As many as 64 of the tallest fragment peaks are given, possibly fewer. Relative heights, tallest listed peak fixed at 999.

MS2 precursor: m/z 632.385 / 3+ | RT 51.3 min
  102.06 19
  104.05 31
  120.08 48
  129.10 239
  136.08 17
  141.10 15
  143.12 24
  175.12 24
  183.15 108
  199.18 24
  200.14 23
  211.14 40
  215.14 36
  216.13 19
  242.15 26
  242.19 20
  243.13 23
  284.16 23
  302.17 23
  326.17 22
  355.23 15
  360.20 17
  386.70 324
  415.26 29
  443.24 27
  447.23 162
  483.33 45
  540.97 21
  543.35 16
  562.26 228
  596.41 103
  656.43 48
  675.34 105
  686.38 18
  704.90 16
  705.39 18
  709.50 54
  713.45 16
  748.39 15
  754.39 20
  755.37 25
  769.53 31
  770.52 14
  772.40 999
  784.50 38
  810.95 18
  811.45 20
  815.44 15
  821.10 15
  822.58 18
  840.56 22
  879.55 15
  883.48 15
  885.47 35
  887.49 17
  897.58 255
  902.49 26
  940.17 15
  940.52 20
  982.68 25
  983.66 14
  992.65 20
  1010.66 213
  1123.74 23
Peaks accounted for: y(1) 175.12, y(3) 360.20, y(4) 447.23, y(5) 562.26, y(6) 675.34, y(7) 772.40, y(7) 2+ 386.70, y(8) 885.47, y(8) 2+ 443.24, b(3) 302.17, b(4) 415.26, b(5) 543.35, b(6) 656.43, b(8) 840.56, b(9) 897.58, b(10) 1010.66, b(11) 1123.74, y(7)-H2O 754.39, y(7)-NH3 755.37, b(3)-H2O 284.16, b(10)-H2O 992.65, IP-CO internal 183.15, IP internal 211.14, TL internal 215.14, LAG internal 242.15, LK internal 242.19, PID internal 326.17, ILAG internal 355.23
Potential peptides:
1) STLLKILAGIIPIDSGQR - very high, 99%
Molecular formula: C85H151N23O25
Cleavages seen: 13 of 17
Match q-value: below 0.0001
Order not shown by the fragments: S1-L3, L7-A8, G16-Q17

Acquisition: The specimen is from Akkermansia muciniphila ATCC BAA-835. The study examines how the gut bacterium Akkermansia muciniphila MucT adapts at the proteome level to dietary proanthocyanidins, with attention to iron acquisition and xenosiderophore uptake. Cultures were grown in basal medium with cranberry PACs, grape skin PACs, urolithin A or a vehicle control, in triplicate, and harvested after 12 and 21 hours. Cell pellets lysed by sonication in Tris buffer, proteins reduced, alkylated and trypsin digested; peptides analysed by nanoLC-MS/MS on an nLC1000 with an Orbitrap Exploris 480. Conditions of this sample: strain: MucT (ATCC BAA-835); material: cells; medium: basal medium; treatment: vehicle control; time: 21 h. Protein cleavage by trypsin. Mass spectrometer Orbitrap Exploris 480, fragmentation HCD.